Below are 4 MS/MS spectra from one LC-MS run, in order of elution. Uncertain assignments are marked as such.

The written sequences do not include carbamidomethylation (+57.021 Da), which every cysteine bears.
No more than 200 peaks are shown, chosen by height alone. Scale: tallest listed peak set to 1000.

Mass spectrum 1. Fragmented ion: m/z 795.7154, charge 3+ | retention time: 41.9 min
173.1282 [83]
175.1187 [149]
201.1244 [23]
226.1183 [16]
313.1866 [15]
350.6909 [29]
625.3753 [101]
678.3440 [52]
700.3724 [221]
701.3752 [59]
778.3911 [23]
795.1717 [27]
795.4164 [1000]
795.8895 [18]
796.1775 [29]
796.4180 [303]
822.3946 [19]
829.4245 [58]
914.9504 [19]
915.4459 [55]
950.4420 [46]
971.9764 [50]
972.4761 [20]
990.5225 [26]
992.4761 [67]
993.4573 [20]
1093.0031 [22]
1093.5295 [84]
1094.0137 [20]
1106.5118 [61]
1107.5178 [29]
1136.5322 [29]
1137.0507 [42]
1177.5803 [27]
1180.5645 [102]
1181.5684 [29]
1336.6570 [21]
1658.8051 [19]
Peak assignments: none made
Peptide call: unidentified

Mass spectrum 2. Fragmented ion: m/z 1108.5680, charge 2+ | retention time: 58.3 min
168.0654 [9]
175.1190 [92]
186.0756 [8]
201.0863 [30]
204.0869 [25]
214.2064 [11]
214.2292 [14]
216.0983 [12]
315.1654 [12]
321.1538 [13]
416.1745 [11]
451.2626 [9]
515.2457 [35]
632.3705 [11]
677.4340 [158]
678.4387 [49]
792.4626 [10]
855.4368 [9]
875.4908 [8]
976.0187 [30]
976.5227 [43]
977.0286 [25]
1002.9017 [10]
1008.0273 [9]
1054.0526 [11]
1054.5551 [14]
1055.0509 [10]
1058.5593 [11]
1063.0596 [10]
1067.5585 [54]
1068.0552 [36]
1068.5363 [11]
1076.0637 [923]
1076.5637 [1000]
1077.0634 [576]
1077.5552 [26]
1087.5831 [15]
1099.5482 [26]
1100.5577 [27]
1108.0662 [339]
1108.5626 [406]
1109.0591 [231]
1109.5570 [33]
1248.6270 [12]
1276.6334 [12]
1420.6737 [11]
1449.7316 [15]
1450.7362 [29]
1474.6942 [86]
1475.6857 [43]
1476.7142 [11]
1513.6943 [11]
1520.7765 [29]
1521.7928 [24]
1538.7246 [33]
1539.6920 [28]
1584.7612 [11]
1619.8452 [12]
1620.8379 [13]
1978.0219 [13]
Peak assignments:
mz,ion
175.1190,y1 +R
451.2626,y3 +LY
677.4340,y5 +IL
792.4626,y6 +D
1008.0273,y17++
201.0863,b2 +AE
416.1745,b4 +SQ
515.2457,b5 +V
1276.6334,b12
321.1538,y2-NH3
1584.7612,y13-NH3
976.0187,y17-CH4SO++
1474.6942,b14-CH4SO
1248.6270,a12
1076.0637,precursor-CH4SO++
1099.5482,precursor-NH3++
1108.0662,precursor++
315.1654,internal SQV
678.4387,y5 M+1
976.5227,y17-CH4SO++ M+1
977.0286,y17-CH4SO++ M+2
1076.5637,precursor-CH4SO++ M+1
1077.0634,precursor-CH4SO++ M+2
1108.5626,precursor++ M+1
1109.0591,precursor++ M+2
1109.5570,precursor++ M+3
1475.6857,b14-CH4SO M+1
Peptide call: AESQVVAGTNYRM[Oxidation]DILLYR with an M+1 precursor, 0.90

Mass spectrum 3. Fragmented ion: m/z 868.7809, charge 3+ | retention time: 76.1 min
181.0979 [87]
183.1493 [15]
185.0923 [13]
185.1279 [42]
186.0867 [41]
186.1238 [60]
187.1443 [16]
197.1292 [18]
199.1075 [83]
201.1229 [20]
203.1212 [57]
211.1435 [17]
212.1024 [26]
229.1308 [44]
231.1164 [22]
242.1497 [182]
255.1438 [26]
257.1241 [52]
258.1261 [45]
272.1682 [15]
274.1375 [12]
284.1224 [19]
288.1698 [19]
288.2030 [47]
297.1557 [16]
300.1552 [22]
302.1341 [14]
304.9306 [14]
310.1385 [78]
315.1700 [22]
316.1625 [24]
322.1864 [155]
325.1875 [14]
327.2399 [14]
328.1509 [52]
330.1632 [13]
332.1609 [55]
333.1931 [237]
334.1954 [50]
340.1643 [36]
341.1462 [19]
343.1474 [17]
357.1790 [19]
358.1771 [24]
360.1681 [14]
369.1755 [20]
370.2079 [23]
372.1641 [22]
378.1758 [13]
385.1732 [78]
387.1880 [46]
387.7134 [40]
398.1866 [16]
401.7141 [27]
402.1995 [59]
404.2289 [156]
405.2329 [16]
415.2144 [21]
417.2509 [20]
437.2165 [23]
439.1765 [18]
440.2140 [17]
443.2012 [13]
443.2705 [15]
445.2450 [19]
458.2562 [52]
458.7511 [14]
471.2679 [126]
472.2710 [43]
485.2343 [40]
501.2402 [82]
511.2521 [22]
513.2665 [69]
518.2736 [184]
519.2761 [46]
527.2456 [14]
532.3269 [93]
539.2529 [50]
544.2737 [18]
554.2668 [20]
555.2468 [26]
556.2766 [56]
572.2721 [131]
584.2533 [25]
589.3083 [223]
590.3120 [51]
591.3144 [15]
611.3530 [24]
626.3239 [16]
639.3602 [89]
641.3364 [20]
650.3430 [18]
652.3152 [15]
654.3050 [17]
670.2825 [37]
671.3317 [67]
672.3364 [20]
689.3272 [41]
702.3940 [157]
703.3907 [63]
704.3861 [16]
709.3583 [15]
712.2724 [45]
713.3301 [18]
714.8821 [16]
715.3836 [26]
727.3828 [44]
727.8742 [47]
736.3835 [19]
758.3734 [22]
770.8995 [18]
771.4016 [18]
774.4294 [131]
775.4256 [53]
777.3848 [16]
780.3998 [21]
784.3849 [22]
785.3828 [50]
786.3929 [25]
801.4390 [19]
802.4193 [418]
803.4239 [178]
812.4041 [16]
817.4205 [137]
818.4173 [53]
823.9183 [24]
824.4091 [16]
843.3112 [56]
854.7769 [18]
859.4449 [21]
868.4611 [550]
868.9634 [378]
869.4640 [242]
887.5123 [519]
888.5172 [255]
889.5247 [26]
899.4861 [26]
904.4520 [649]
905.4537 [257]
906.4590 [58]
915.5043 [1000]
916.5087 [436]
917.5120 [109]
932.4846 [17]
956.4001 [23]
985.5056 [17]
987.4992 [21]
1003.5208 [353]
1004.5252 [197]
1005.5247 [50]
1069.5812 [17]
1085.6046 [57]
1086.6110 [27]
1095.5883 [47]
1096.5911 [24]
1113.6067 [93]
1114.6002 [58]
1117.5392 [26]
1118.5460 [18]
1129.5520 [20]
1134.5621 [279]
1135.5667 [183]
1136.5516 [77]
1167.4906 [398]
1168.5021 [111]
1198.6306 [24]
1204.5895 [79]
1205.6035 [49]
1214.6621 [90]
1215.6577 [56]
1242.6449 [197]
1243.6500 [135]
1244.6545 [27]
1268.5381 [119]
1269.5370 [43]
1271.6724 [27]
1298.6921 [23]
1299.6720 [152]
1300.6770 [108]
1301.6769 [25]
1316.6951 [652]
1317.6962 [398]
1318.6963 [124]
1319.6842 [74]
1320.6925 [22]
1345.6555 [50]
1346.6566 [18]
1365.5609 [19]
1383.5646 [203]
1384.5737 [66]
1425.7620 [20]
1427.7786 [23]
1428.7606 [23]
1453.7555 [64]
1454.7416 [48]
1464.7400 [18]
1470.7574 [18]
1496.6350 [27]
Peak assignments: none made
Peptide call: no confident match

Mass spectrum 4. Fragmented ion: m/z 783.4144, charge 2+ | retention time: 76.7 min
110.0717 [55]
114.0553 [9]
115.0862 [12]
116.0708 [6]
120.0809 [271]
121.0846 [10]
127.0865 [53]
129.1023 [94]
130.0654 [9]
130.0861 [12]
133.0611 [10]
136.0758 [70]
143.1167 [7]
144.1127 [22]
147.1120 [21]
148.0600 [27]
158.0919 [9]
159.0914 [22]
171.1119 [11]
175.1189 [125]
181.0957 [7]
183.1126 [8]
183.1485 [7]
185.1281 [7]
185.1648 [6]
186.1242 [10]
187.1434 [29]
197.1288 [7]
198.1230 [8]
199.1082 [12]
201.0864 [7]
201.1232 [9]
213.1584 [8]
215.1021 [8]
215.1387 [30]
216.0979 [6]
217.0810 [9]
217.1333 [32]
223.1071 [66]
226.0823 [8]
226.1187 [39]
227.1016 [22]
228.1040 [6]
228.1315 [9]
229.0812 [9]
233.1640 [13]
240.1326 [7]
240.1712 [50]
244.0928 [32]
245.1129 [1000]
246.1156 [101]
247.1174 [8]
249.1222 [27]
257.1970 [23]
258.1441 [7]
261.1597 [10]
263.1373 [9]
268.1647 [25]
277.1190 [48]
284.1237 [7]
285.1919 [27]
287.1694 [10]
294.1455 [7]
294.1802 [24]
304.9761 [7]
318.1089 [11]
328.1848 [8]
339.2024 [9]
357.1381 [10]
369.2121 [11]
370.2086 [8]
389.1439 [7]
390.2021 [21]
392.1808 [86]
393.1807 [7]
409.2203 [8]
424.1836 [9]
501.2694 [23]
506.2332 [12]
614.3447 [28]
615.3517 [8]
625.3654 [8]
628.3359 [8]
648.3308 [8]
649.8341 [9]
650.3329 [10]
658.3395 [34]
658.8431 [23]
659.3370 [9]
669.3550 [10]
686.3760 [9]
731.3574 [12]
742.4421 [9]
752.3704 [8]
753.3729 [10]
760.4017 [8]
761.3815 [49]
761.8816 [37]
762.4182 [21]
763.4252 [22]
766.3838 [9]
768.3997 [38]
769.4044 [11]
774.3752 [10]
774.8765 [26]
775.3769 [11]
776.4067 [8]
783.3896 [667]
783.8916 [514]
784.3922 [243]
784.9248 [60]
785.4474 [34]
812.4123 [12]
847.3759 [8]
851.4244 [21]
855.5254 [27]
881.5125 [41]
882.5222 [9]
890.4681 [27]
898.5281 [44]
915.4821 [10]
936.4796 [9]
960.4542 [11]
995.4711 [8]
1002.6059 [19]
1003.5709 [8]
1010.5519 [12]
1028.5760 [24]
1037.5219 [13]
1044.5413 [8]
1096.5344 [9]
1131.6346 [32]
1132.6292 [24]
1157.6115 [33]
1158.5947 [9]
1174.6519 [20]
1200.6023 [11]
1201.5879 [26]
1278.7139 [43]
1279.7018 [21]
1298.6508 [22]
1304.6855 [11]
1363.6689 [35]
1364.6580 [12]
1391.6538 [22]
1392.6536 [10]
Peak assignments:
mz,ion
148.0600,y1 +E
245.1129,y2 +P
392.1808,y3 +F
995.4711,y8
285.1919,b2 +K[Carbamyl]L
686.3760,b6
785.4474,b7 +V
898.5281,b8 +I
1174.6519,b10 +FE
227.1016,y2-H2O
268.1647,b2-NH3
369.2121,b3-NH3
669.3550,b6-NH3
881.5125,b8-NH3
1028.5760,b9-NH3
1157.6115,b10-NH3
1304.6855,b11-NH3
144.1127,a1
257.1970,a2
185.1648,internal VI-CO
186.1242,internal GK
187.1434,internal LT-CO
197.1288,internal LT-H2O
213.1584,internal VI
215.1021,internal DV
215.1387,internal LT
233.1640,internal IF-CO
249.1222,internal FE-CO
261.1597,internal IF
277.1190,internal FE
287.1694,internal TGK
328.1848,internal DVI
390.2021,internal IFE
424.1836,internal FEF
120.0809,imm(F)
121.0846,imm(F) M+1
228.1040,y2-H2O M+1
246.1156,y2 M+1
247.1174,y2 M+2
393.1807,y3 M+1
882.5222,b8-NH3 M+1
Peptide call: K[Carbamyl]LTGKDVIFEFPE, 0.15; or KLTGK[Carbamyl]DVIFEFPE, 0.10; or [Carbamyl]-KLTGKDVIFEFPE, 0.05; or something unlisted, 0.70
Too few site-determining ions to place the modification firmly.

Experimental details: organism=Dreissena polymorpha. Protease: trypsin. Mass spectrometer used: Q Exactive HF.